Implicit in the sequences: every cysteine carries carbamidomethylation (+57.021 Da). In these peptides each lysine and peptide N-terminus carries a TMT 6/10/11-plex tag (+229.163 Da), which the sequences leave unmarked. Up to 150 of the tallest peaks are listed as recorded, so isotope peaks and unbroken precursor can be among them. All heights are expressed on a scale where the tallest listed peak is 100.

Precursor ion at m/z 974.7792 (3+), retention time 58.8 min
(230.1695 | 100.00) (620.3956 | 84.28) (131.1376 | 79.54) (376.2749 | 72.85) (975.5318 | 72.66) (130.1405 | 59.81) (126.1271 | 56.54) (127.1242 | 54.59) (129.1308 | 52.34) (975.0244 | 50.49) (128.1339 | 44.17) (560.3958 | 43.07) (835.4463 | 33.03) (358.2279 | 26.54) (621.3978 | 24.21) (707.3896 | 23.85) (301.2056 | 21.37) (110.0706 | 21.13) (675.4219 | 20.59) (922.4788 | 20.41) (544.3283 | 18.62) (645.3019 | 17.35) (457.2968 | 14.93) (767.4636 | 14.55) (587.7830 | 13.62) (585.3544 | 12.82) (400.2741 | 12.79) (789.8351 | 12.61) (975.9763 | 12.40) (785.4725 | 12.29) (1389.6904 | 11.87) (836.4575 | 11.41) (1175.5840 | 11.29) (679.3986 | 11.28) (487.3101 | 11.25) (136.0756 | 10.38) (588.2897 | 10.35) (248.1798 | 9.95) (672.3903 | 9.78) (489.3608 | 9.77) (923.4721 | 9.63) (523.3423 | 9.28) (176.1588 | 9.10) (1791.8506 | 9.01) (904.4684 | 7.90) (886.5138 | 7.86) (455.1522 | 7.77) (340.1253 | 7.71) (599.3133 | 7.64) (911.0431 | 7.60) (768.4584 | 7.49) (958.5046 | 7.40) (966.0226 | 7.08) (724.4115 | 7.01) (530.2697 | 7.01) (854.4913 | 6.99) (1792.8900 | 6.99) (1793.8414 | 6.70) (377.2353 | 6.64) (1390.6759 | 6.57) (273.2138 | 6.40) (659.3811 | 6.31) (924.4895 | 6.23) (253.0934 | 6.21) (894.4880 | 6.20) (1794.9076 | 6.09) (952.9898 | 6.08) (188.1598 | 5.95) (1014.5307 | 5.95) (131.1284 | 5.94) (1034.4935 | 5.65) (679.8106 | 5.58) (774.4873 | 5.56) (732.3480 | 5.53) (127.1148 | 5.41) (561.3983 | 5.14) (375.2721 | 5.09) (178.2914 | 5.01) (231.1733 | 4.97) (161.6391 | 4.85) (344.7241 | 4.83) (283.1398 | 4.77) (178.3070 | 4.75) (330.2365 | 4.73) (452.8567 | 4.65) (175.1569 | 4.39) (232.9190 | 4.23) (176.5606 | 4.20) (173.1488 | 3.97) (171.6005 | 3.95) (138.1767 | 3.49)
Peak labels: tag ion (230.1695); y3 (620.3956); tag reporter (131.1376); y1 (376.2749); tag reporter (130.1405); tag reporter (126.1271); tag reporter (127.1242); tag reporter (129.1308); tag reporter (128.1339); b6 (835.4463); y3 isotope (621.3978); b5 (707.3896); b1 (301.2056); H immonium (110.0706); b7 (922.4788); b4 (544.3283); b10^2 (645.3019); y4 (767.4636); b9^2 (587.7830); b2 (400.2741); b13^2 (789.8351); a5 (679.3986); b3 (487.3101); Y immonium (136.0756); b9^2 isotope (588.2897); y2 (523.3423); b7-H2O (904.4684); int SHDD (455.1522); int SHD (340.1253); b8^2 (530.2697); y5 (854.4913); a1 (273.2138); int HD (253.0934); a7 (894.4880); y6 (1014.5307); b11-H2O^2 (679.8106); tag ion isotope (231.1733)
Sequence: AVSGYQSHDDSSDNSECSFPFK
Confidence in the match: confident, 99%
Chemical formula: C119[13C]8H186N30[15N]2O45S | Monoisotopic mass: 2921.3180 Da | Precursor mass error: -0.7 ppm | Explained intensity: 63% | Bond coverage: 17 of 21 | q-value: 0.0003 | Precursor neutral mass: 2921.316 Da

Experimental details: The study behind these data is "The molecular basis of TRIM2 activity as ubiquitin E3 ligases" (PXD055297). The study's record names Homo sapiens and Mus musculus. Recorded for this sample: method: TMT isobaric labelling, high pH reversed-phase fractionation, nanoLC-MS/MS DDA; fraction: fraction 11. The digesting enzyme was trypsin. Fragmentation used: HCD.